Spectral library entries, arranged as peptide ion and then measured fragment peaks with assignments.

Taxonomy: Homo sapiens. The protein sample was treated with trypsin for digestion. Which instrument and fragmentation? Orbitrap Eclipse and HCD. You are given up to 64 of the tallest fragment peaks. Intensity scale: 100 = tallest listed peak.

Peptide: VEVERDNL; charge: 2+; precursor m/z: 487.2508
82.817 : 2.96;
82.823 : 1.80;
84.044 : 9.33 = immonium E-H2O;
84.081 : 4.07;
86.096 : 21.42 = immonium L/I;
102.055 : 14.55 = immonium E;
110.071 : 1.86;
115.086 : 3.31;
120.081 : 3.81;
129.102 : 7.67;
130.086 : 1.85;
132.101 : 2.71 = y1;
136.075 : 5.07;
147.112 : 3.48;
158.092 : 1.77;
173.128 : 4.97;
175.119 : 4.76;
181.589 : 7.30;
183.113 : 8.90;
197.128 : 3.11;
201.123 : 65.06 = a2;
211.108 : 2.57 = b2-H2O;
226.119 : 2.18;
229.118 : 62.79 = b2;
238.141 : 1.96;
251.114 : 3.55;
269.124 : 2.66;
328.187 : 5.06 = b3;
373.194 : 3.48 = y6²⁺;
387.163 : 2.89;
404.188 : 2.02;
421.704 : 5.52 = b7²⁺;
422.199 : 6.56;
464.741 : 5.26;
469.738 : 1.92;
477.731 : 3.43;
478.240 : 5.90 = precursor-H2O²⁺;
478.740 : 11.79 = precursor-NH3²⁺;
499.182 : 1.74;
500.246 : 5.87 = y4-NH3;
516.207 : 2.30;
517.272 : 9.45 = y4;
518.265 : 3.40;
533.231 : 2.53;
613.331 : 1.78 = b5;
614.289 : 2.44;
615.275 : 8.51;
628.304 : 1.79 = y5-H2O;
629.290 : 4.06 = y5-NH3;
632.300 : 8.31;
646.314 : 22.64 = y5;
656.370 : 2.33;
657.374 : 3.00;
726.306 : 3.12;
728.355 : 4.88 = b6;
743.332 : 2.11;
744.316 : 3.03;
745.382 : 100.00 = y6;
761.344 : 2.78;
772.400 : 1.83;
842.398 : 4.99 = b7;
843.385 : 9.22;
856.412 : 5.61 = y7-H2O;
874.424 : 26.78 = y7
Confidence: 99%

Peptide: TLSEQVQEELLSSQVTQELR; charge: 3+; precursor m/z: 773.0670
110.071 : 29.29;
120.081 : 41.84;
129.102 : 26.15;
136.076 : 23.18;
147.113 : 12.48;
167.082 : 12.34;
175.119 : 58.23 = y1;
181.589 : 100.00;
183.113 : 18.70;
185.092 : 13.33;
187.108 : 19.55;
187.144 : 52.25 = a2;
201.124 : 25.91;
215.140 : 29.22 = b2;
240.099 : 13.23;
245.079 : 19.49;
258.110 : 23.64;
266.151 : 16.77;
284.162 : 13.77 = b3-H2O;
288.204 : 28.85 = y2;
290.146 : 18.72;
387.153 : 14.25 = int QEE;
391.198 : 14.65;
401.167 : 12.22;
417.247 : 19.29 = y3;
545.308 : 15.57 = y4;
579.298 : 16.24;
635.839 : 23.05;
640.330 : 13.72 = b6-H2O;
646.358 : 68.70 = y5;
658.348 : 15.15 = b6;
679.343 : 14.73;
679.849 : 18.15;
696.355 : 12.19;
697.695 : 14.58;
702.383 : 11.84;
713.859 : 12.39;
714.371 : 17.75;
720.543 : 16.42;
731.404 : 19.63;
745.425 : 59.13 = y6;
755.416 : 80.13;
761.396 : 17.94;
763.913 : 14.63;
767.068 : 15.77 = precursor-H2O³⁺;
769.388 : 21.13 = b7-NH3;
785.408 : 12.75;
786.399 : 22.47 = b7;
830.483 : 39.13;
836.440 : 35.26;
873.488 : 23.77 = y7;
874.460 : 12.32;
898.439 : 15.65;
915.453 : 12.23 = b8;
960.519 : 35.97 = y8;
1016.009 : 17.67;
1044.608 : 36.00;
1047.556 : 78.48 = y9;
1052.541 : 15.79;
1072.041 : 16.37;
1157.587 : 14.72 = b10;
1160.627 : 12.37 = y10;
1161.651 : 13.04;
1270.661 : 19.46 = b11
Confidence: 99%